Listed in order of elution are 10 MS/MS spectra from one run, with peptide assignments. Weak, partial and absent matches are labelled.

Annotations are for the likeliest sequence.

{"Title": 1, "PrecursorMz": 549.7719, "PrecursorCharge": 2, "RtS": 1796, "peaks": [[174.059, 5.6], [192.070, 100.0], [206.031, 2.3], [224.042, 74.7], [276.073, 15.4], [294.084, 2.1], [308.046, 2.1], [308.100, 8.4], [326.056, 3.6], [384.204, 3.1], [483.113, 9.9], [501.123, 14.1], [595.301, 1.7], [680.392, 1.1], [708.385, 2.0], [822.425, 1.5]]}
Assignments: b3 +VFH at 384.204 | b5 +PN at 595.301 | b6 +I at 708.385 | b7 +N at 822.425 | a6 at 680.392
Ranked matches:
1. VFHPNINSNG - 0.85

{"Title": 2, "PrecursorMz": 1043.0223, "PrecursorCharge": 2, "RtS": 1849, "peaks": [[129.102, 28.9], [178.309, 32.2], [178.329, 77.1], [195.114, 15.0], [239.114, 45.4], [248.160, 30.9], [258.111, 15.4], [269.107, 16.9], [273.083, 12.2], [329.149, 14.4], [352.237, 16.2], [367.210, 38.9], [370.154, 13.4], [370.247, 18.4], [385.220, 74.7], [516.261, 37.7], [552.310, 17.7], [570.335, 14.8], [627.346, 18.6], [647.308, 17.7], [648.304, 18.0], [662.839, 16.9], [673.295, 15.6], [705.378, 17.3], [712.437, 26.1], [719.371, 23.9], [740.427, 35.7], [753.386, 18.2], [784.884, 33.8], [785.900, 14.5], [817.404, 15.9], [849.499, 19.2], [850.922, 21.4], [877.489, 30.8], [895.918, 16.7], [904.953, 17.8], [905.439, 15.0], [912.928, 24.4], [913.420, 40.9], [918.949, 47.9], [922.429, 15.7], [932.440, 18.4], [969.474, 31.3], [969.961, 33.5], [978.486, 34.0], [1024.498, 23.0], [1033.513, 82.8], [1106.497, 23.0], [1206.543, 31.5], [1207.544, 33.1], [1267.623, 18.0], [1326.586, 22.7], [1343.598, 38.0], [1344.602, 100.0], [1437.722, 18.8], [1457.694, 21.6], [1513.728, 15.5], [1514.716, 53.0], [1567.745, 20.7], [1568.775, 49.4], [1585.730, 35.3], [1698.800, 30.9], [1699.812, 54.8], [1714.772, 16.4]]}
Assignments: y2 +TK at 248.160 | y3 +H at 385.220 | y4 +M at 516.261 | y5 +M at 647.308 | y7 +GL at 817.404 | y8 +N[Deamidated] at 932.440 | y9 +C[Propionamide] at 1106.497 | y10 +T at 1207.544 | y11 +H at 1344.602 | y12 +I at 1457.694 | y13 +G at 1514.716 | y14 +A at 1585.730 | y15 +E at 1714.772 | y17++ +LQ at 978.486 | b3 +KLQ at 370.247 | b5 +EA at 570.335 | b6 +G at 627.346 | b7 +I at 740.427 | b8 +H at 877.489 | b11 +TC[Propionamide]N[Deamidated] at 1267.623 | b13 +GL at 1437.722 | b13++ at 719.371 | b14 +M at 1568.775 | b14++ at 784.884 | b15 +M at 1699.812 | b16++ +H at 918.949 | b17++ +T at 969.474 | y1-H2O at 129.102 | y3-H2O at 367.210 | y11-H2O at 1326.586 | y14-H2O at 1567.745 | y16-H2O++ at 912.928 | y16-NH3++ at 913.420 | y17-NH3++ at 969.961 | b3-H2O at 352.237 | b5-H2O at 552.310 | a7 at 712.437 | a8 at 849.499 | precursor-H2O++ at 1033.513 | internal-HT at 239.114 | internal-QE at 258.111 | internal-MH at 269.107 | internal-QEA at 329.149
Ranked matches:
1. KLQEAGIHTC[Propionamide]N[Deamidated]GLMMHTK as its M+1 isotope - 0.90

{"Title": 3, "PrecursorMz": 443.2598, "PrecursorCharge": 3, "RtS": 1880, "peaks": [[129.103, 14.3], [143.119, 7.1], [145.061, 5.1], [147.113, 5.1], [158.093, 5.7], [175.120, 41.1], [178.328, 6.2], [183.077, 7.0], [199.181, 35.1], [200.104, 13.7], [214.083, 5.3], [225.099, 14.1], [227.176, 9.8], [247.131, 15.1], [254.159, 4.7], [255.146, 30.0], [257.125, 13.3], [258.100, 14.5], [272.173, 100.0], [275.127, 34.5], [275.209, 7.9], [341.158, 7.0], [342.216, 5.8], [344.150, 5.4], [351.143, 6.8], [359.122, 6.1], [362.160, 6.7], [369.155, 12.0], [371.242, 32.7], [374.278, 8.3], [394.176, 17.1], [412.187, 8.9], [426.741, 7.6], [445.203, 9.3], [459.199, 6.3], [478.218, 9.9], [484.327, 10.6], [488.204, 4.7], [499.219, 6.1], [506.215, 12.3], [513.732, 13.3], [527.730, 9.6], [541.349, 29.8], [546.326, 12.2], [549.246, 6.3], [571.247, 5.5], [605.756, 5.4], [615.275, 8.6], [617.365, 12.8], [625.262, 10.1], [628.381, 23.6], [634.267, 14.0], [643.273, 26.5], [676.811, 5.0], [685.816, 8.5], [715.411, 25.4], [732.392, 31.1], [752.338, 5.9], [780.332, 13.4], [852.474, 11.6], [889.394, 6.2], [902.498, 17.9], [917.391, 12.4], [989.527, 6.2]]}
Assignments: y1 +K at 147.113 | y2 +K at 275.209 | y3 +V at 374.278 | y5 +GD at 546.326 | y6 +A at 617.365 | y7 +N[Deamidated] at 732.392 | y9 +GI at 902.498 | b2 +LI at 227.176 | y1-H2O at 129.103 | a2 at 199.181
Ranked matches:
1. LIAQGIN[Deamidated]AGDVKK - 0.95

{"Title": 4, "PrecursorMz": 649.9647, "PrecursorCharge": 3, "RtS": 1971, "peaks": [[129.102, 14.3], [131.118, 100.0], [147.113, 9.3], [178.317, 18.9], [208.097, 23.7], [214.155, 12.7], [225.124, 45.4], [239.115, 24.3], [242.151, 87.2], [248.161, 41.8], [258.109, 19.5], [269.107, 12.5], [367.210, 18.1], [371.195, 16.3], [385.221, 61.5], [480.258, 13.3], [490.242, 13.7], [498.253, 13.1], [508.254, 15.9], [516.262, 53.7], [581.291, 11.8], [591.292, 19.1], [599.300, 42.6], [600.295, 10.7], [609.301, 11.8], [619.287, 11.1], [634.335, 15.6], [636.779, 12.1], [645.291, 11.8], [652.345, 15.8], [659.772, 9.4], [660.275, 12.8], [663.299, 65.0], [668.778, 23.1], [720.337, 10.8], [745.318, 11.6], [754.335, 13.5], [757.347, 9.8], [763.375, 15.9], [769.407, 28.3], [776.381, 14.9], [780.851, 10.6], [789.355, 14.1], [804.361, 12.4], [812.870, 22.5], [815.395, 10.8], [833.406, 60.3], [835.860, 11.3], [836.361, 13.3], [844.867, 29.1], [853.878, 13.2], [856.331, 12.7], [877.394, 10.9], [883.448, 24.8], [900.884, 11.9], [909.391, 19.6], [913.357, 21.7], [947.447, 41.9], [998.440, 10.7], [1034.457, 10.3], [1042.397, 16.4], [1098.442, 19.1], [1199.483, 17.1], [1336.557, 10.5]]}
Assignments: y1 +K at 147.113 | y2 +T at 248.161 | y3 +H at 385.221 | y4 +M at 516.262 | y5 +M[Oxidation] at 663.299 | y6 +L at 776.381 | y7 +G at 833.406 | y8 +N at 947.447 | y9 +C[Trioxidation] at 1098.442 | y10 +T at 1199.483 | y11 +H at 1336.557 | y11++ at 668.778 | y14++ +AGI at 789.355 | y15++ +E at 853.878 | b2 +LQ at 242.151 | b3 +E at 371.195 | y1-H2O at 129.102 | y3-H2O at 367.210 | y4-H2O at 498.253 | y5-CH4SO at 599.300 | y5-H2O at 645.291 | y7-CH4SO at 769.407 | y7-H2O at 815.395 | y8-CH4SO at 883.448 | y11-CH4SO++ at 636.779 | y11-H2O++ at 659.772 | y11-NH3++ at 660.275 | y13-NH3++ at 745.318 | y14-CH4SO++ at 757.347 | y15-H2O++ at 844.867 | y16-NH3++ at 909.391 | b2-NH3 at 225.124 | a2 at 214.155 | internal-HT at 239.115 | internal-QE at 258.109 | internal-MH at 269.107
Ranked matches:
1. LQEAGIHTC[Trioxidation]NGLM[Oxidation]MHTK - 0.85

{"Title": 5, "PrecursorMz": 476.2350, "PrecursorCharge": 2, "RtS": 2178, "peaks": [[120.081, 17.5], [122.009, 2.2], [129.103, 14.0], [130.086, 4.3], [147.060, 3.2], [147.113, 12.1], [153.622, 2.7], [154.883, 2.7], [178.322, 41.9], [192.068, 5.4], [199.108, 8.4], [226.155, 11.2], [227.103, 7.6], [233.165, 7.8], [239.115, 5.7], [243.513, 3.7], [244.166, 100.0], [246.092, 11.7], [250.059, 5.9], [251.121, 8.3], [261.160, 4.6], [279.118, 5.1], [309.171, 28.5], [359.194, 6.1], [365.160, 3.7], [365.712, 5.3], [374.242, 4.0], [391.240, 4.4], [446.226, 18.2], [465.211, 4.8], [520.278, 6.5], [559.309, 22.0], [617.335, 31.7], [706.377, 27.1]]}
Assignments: y1 +K at 147.113 | y2 +P at 244.166 | y3 +D at 359.194 | y4 +S at 446.226 | y5 +I at 559.309 | y6 +F at 706.377 | b3 +GGM at 246.092 | y1-H2O at 129.103 | y1-NH3 at 130.086 | y2-H2O at 226.155 | internal-FI-CO at 233.165 | internal-MF-CO at 251.121 | internal-FI at 261.160 | internal-MF at 279.118 | immonium F at 120.081
Ranked matches:
1. GGMFISDPK - 0.99

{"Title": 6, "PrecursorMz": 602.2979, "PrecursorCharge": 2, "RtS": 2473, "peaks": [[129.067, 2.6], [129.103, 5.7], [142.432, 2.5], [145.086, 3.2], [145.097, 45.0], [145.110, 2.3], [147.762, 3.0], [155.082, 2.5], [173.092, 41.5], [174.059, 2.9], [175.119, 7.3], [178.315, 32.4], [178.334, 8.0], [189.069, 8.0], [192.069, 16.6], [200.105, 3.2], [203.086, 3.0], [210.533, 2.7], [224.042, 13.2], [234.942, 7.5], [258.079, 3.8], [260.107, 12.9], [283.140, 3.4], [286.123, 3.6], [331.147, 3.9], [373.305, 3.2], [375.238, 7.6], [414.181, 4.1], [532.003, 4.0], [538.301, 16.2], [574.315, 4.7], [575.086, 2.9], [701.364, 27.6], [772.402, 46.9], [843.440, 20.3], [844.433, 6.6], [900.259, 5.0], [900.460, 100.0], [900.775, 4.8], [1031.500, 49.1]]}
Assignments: y1 +R at 175.119 | y3 +SL at 375.238 | y4 +Y at 538.301 | y5 +Y at 701.364 | y6 +A at 772.402 | y7 +A at 843.440 | y8 +G at 900.460 | y9 +M at 1031.500 | b2 +TA at 173.092 | b2-H2O at 155.082 | b3-H2O at 286.123 | b5-H2O at 414.181 | a2 at 145.097 | internal-GA at 129.067 | internal-MG at 189.069 | internal-GAA at 200.105 | internal-AM at 203.086 | internal-AMG at 260.107 | internal-AMGA at 331.147
Ranked matches:
1. TAMGAAYYSLR - 0.99

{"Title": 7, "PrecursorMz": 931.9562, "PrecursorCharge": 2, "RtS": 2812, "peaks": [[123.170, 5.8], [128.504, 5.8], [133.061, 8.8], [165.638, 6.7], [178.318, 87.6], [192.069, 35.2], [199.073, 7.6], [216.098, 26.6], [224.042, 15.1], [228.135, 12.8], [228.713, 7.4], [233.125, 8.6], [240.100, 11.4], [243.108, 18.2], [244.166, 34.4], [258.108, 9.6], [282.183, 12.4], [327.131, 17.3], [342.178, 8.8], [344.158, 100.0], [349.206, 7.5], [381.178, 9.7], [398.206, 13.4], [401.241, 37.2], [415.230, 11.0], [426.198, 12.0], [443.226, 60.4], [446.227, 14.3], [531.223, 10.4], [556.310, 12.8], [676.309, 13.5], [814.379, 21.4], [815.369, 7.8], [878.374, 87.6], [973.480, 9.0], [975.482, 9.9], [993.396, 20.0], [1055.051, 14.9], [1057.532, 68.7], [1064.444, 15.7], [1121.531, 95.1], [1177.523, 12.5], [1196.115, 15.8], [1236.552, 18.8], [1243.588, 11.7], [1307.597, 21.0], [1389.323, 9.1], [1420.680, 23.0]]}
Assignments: y2 +PK at 244.166 | y4 +SD at 446.227 | y11 at 1121.531 | y12 +D at 1236.552 | y13 +A at 1307.597 | y14 +I at 1420.680 | b2 +TN at 216.098 | b3 +Q at 344.158 | b4 +V at 443.226 | b5 +I at 556.310 | y11-CH4SO at 1057.532 | b2-NH3 at 199.073 | b3-NH3 at 327.131 | b4-NH3 at 426.198 | a4 at 415.230 | internal-QV at 228.135 | internal-NQ at 243.108 | internal-NQV at 342.178
Ranked matches:
1. TNQVIADPGGGM[Oxidation]FISDPK - 0.85

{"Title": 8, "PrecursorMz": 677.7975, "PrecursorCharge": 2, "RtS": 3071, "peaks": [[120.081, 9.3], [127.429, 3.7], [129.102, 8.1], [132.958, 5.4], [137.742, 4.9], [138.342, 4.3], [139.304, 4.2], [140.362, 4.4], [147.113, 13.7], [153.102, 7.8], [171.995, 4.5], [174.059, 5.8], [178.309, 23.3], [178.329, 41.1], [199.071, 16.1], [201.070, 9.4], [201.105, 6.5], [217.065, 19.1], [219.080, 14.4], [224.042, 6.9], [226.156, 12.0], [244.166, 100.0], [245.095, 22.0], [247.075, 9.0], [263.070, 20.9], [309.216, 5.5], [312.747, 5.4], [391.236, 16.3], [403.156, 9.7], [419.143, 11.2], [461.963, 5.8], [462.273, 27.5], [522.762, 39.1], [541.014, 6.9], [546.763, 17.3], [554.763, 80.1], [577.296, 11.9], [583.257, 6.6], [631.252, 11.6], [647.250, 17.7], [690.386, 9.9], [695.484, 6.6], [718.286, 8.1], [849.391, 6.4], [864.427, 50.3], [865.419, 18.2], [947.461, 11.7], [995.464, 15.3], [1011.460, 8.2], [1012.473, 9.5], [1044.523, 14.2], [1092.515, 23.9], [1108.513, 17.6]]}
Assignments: y1 +K at 147.113 | y2 +P at 244.166 | y3 +F at 391.236 | y4 +A at 462.273 | y5 +D at 577.296 | y6 +L at 690.386 | y7 +C[Propionamide] at 864.427 | y8 +M at 995.464 | y9 +P at 1092.515 | y9++ at 546.763 | b2 +M[Oxidation]D at 263.070 | y1-H2O at 129.102 | y2-H2O at 226.156 | b2-CH4SO at 199.071 | immonium F at 120.081
Ranked matches:
1. M[Oxidation]DPMC[Propionamide]LDAFPK - 0.50
2. MDPM[Oxidation]C[Propionamide]LDAFPK - 0.45
The fragments leave the site open.

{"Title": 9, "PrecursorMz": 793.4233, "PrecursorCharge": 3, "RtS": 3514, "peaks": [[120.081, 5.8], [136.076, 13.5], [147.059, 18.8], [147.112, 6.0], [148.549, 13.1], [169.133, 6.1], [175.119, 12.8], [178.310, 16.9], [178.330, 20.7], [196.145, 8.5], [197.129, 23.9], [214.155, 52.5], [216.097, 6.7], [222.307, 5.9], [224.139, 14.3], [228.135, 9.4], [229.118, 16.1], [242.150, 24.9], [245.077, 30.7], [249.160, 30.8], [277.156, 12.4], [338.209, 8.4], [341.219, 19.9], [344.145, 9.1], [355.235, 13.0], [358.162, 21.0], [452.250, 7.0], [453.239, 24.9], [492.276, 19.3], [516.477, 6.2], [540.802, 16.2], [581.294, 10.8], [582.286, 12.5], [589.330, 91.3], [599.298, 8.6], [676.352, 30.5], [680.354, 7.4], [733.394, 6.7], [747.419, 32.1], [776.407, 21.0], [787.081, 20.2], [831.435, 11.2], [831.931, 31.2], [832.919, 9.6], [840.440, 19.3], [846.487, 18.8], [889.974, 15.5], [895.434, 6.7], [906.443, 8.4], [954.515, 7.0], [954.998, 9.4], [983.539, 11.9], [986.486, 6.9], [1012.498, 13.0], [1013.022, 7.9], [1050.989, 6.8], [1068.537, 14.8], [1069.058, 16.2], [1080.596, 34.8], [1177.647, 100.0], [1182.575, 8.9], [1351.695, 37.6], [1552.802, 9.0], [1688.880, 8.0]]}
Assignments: y1 +R at 175.119 | y6 at 747.419 | y7 +V at 846.487 | y8 +H at 983.539 | y8++ at 492.276 | y9 +P at 1080.596 | y9++ at 540.802 | y10 +P at 1177.647 | y10++ at 589.330 | y11 +C[Propionamide] at 1351.695 | y11++ at 676.352 | y13++ +SI at 776.407 | y14++ +Q at 840.440 | y15++ +V at 889.974 | y18++ +LDE at 1068.537 | b2 +QL at 242.150 | b3 +L at 355.235 | b5 +DE at 599.298 | y14-H2O++ at 831.435 | y14-NH3++ at 831.931 | b2-H2O at 224.139 | b3-NH3 at 338.209 | b4-H2O at 452.250 | b4-NH3 at 453.239 | b5-H2O at 581.294 | b6-H2O at 680.354 | b10-H2O at 1182.575 | a2 at 214.155 | precursor-H2O+++ at 787.081 | internal-QS at 216.097 | internal-VQ at 228.135 | internal-LD at 229.118 | internal-DE at 245.077 | internal-DEV at 344.145 | internal-LDE at 358.162
Ranked matches:
1. QLLDEVQSIC[Propionamide]PPHVTIMQVR as its M+1 isotope - 0.99

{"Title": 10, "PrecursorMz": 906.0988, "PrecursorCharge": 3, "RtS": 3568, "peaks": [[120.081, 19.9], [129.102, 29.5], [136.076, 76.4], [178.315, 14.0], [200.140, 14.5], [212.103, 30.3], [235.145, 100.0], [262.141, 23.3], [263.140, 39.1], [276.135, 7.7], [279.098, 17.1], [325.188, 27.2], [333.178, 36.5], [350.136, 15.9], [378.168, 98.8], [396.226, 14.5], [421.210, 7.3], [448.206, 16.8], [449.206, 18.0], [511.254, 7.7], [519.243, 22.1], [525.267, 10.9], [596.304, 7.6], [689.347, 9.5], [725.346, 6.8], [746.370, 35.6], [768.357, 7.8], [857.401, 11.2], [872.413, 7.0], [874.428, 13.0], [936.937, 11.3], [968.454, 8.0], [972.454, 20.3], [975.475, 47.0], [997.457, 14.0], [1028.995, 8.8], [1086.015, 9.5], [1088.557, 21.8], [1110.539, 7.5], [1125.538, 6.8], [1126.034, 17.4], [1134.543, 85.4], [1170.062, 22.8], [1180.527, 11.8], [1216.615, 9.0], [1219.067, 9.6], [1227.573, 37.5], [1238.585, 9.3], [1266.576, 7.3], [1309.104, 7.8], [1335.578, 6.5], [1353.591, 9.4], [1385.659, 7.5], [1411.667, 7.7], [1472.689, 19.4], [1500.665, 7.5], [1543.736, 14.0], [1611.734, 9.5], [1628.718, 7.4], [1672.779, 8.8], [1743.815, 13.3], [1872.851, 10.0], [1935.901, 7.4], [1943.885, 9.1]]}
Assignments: y2 +KD at 262.141 | y3 +A at 333.178 | y4 +D at 448.206 | y5 +A at 519.243 | y7 +GI at 689.347 | y8 +G at 746.370 | y9 +Q at 874.428 | y10 +T at 975.475 | y11 +I at 1088.557 | y12 +Q at 1216.615 | y16 at 1672.779 | y17 +A at 1743.815 | y17++ at 872.413 | y18 +E at 1872.851 | y18++ at 936.937 | y19 +A at 1943.885 | y19++ at 972.454 | y20++ +L at 1028.995 | y21++ +N at 1086.015 | y22++ +P at 1134.543 | y23++ +A at 1170.062 | y24++ +D at 1227.573 | y25++ +Y at 1309.104 | b2 +VY at 263.140 | b3 +D at 378.168 | b4 +A at 449.206 | b12 at 1266.576 | b13 +S at 1353.591 | b14 +F at 1500.665 | b15 +Q at 1628.718 | y9-NH3 at 857.401 | y22-H2O++ at 1125.538 | y22-NH3++ at 1126.034 | y24-NH3++ at 1219.067 | b13-H2O at 1335.578 | a2 at 235.145 | a4 at 421.210 | internal-AK at 200.140 | internal-PN at 212.103 | internal-FQ at 276.135 | internal-YD at 279.098 | internal-PNL at 325.188 | internal-YDA at 350.136 | internal-APNL at 396.226 | internal-PNLAE at 525.267 | internal-PNLAEA at 596.304 | immonium F at 120.081 | immonium Y at 136.076
Ranked matches:
1. VYDAPNLAEAEASFQITQGGIADAKD plus a sodium ion in place of a proton (+21.982 Da), site not determined - 0.90

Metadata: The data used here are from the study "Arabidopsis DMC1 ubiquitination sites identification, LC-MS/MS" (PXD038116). The study asks how the meiotic recombinase DMC1 of Arabidopsis is ubiquitinated and degraded. Recombinant DMC1 expressed in and purified from E. coli was ubiquitinated in vitro and analysed by LC-MS/MS to map ubiquitinated lysines. The sample: organism: Arabidopsis thaliana; material: recombinant DMC1 protein purified from Escherichia coli; treatment: in vitro ubiquitination assay. Peptides were produced with trypsin as the protease. MS/MS acquired on Orbitrap Fusion Lumos.